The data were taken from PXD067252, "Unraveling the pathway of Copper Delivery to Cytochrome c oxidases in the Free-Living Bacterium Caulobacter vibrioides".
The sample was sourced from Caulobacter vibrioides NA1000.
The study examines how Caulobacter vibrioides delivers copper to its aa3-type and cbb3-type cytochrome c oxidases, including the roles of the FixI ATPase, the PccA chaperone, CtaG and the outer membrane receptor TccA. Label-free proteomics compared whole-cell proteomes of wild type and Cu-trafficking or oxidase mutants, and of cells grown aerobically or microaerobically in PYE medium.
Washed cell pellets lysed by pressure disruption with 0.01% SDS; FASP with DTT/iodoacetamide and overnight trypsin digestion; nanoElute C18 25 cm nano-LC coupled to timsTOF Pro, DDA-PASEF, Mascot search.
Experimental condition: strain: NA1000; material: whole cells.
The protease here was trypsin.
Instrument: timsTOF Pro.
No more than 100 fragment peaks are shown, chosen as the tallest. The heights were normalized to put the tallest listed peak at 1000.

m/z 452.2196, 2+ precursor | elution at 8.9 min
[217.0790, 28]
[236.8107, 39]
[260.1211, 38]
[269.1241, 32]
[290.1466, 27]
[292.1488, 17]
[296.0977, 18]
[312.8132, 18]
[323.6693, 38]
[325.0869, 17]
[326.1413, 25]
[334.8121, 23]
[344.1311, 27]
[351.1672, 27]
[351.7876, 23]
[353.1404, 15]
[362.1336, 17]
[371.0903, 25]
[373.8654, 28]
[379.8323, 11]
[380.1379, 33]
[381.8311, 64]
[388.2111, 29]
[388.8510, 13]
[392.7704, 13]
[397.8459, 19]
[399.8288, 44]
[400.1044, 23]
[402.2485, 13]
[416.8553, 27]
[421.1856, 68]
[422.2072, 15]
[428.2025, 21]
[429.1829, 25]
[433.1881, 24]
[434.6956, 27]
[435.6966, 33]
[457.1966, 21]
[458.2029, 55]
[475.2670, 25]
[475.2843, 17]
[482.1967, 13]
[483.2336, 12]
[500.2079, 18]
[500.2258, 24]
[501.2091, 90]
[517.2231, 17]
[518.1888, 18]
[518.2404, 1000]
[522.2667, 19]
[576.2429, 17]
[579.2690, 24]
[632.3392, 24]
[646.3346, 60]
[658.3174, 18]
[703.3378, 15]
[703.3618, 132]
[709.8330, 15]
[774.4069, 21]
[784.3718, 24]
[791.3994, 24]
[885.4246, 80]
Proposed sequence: EAGKPMDR
Assignment confidence: 0.99
Formula: C36H62N12O13S | Share of listed intensity explained: 54% | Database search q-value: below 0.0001 | Protein match: Beta-lactamase family protein (CCNA_03743, A0A0H3CD04) | Protein's organism: Caulobacter vibrioides | Observed mass: 902.425 Da
Fragment ions:
- y2, 290.1466
- y5²⁺, 323.6693
- int PMD, 344.1311
- y3, 421.1856
- y4-H2O, 500.2258
- y4-NH3, 501.2091
- y4, 518.2404
- y5, 646.3346
- y6, 703.3618
- y7, 774.4069